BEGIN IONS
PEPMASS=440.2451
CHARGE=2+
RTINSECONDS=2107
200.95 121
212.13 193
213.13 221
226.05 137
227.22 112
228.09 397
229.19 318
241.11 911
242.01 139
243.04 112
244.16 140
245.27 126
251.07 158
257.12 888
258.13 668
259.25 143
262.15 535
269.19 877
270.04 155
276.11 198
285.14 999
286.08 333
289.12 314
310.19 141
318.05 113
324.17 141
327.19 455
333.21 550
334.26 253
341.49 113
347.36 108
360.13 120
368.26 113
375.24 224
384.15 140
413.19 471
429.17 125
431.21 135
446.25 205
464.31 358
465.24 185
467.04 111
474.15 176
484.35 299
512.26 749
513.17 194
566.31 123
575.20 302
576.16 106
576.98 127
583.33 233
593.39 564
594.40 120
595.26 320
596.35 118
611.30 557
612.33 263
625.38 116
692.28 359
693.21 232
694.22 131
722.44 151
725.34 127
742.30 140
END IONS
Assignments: 269.19 y2 +LH; 368.26 y3 +V; 595.26 y5 +VQ; 742.30 y6 +F; 285.14 b2 +HF; 384.15 b3 +V; 512.26 b4 +Q; 611.30 b5 +V; 257.12 a2; 431.21 precursor-H2O(2+); 513.17 b4+i; 596.35 y5+i; 612.33 b5+i
Leading candidate: HFVQVLH
Estimated probability: 90%
Other candidates: none in contention
Mods: none
Precursor error: -0.7 ppm
Intensity explained: 31%
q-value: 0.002
Organism: Arabidopsis thaliana
Observed mass: 878.476 Da
Order not fixed by the main ion series: L6-H7

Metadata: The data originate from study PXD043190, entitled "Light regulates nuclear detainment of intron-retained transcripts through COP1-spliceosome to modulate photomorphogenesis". The sample was taken from Arabidopsis thaliana. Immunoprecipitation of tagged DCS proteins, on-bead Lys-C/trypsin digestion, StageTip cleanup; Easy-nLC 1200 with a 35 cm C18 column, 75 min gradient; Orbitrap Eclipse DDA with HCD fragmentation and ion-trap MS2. Sample conditions: genotype: DCS6 overexpression (YFP tag); treatment: immunoprecipitation bait DCS6 (YFP tag). The digesting enzyme was trypsin. The experiment used HCD for fragmentation. The fragment scans are low resolution (about ±0.5 m/z).